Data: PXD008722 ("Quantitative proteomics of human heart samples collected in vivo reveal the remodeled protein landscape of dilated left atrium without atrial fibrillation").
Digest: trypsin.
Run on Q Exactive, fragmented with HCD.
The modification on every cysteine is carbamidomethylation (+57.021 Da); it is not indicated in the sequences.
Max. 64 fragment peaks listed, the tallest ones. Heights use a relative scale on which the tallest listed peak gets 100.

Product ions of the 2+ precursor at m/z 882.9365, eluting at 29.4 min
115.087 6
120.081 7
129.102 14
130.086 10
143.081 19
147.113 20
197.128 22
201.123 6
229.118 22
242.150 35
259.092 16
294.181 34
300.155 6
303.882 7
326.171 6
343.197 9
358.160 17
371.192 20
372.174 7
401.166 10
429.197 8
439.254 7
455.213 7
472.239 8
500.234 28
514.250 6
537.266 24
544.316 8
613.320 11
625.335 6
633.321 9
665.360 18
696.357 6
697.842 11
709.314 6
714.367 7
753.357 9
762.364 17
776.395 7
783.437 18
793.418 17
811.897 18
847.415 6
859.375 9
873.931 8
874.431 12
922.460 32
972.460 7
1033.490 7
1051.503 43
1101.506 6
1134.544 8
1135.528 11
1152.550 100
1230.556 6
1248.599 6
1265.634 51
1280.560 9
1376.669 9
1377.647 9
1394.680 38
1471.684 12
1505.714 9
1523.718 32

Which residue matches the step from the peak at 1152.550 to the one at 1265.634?
The match is leucine or isoleucine (L/I): gap 113.084, residue mass 113.084.

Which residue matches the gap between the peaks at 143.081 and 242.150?
The residue mass of valine (V) is 99.068, which matches the gap of 99.069.

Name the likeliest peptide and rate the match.
AAVEQ(deam)LTEEQKNEFK, high, 99%

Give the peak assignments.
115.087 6 a2
120.081 7 imm. F
129.102 14 y1-H2O
130.086 10 y1-NH3
143.081 19 b2
147.113 20 y1
197.128 22 n/a
201.123 6 int VE-CO
229.118 22 int VE
242.150 35 b3
259.092 16 int EQ(deam)
294.181 34 y2
300.155 6 int AVE
303.882 7 n/a
326.171 6 n/a
343.197 9 a4
358.160 17 int VEQ(deam)
371.192 20 b4
372.174 7 int EQ(deam)L
401.166 10 n/a
429.197 8 int AVEQ(deam)
439.254 7 n/a
455.213 7 n/a
472.239 8 a5
500.234 28 b5
514.250 6 n/a
537.266 24 y4
544.316 8 n/a
613.320 11 b6
625.335 6 n/a
633.321 9 y10++
665.360 18 y5
696.357 6 b7-H2O
697.842 11 y11++
709.314 6 n/a
714.367 7 b7
753.357 9 y12-H2O++
762.364 17 y12++
776.395 7 y6-NH3
783.437 18 n/a
793.418 17 y6
811.897 18 y13++
847.415 6 y14++
859.375 9 n/a
873.931 8 parent-H2O++
874.431 12 parent-H2O++ M+1
922.460 32 y7
972.460 7 n/a
1033.490 7 y8-H2O
1051.503 43 y8
1101.506 6 n/a
1134.544 8 y9-H2O
1135.528 11 y9-NH3
1152.550 100 y9
1230.556 6 n/a
1248.599 6 y10-NH3
1265.634 51 y10
1280.560 9 n/a
1376.669 9 y11-H2O
1377.647 9 y11-NH3
1394.680 38 y11
1471.684 12 b13
1505.714 9 y12-H2O
1523.718 32 y12

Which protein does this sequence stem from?
Troponin C, slow skeletal and cardiac muscles (TNNC1, P63316), residues 7 to 21.

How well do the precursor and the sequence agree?
That is an error of +0.4 ppm, since the calculated m/z is 882.9362.